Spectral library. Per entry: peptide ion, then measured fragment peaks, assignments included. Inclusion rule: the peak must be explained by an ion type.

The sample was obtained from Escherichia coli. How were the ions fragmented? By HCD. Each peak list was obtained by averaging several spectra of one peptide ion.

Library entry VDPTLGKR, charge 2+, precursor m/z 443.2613
70.0659 68 immonium P
72.0815 79 immonium V
74.0607 17 immonium T
84.0814 67 immonium K-NH3
86.0970 40 immonium L/I
88.0398 16 immonium D
112.0872 9 immonium R-NH3
143.1180 9 internal LG-CO
158.0923 7 y1-NH3
171.1128 11 internal LG
175.1190 46 y1
187.1077 21 a2
199.1076 10 internal PT
215.1024 16 b2
327.2088 8 y6-H2O 2+
336.2134 100 y6 2+
360.2352 11 y3
393.7286 11 y7 2+
473.3198 17 y4
574.3677 18 y5
671.4203 36 y6
Match confidence: high